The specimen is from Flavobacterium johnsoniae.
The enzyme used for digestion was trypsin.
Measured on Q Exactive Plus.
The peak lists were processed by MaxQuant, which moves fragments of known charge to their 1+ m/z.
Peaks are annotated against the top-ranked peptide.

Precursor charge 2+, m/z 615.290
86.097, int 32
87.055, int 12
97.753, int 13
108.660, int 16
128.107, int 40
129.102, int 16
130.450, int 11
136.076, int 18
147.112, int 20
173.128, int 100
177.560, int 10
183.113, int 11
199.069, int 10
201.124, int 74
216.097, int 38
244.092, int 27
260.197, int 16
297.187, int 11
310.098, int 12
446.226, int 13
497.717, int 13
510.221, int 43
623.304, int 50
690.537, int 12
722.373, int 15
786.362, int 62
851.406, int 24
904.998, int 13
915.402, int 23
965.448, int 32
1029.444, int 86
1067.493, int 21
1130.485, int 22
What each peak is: 86.097 is L/I immonium; 87.055 is N immonium; 129.102 is y1-H2O; 136.076 is Y immonium; 147.112 is y1; 173.128 is a2; 183.113 is b2-H2O; 201.124 is b2; 216.097 is int(TN); 244.092 is int(NE); 510.221 is y4; 623.304 is y5; 786.362 is y6; 851.406 is y7-CH4SO; 915.402 is y7; 965.448 is y8-CH4SO; 1029.444 is y8; 1130.485 is y9
Rank 1: VTNEYLM[Oxidation]SEK, 99%
Molecular formula: C52H84N12O20S; Calculated monoisotopic mass: 1228.5646 Da; Intensity explained: 75%; Backbone bonds with an ion: 7 of 9; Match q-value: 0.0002; Protein's organism: Flavobacterium johnsoniae; Observed mass: 1228.565 Da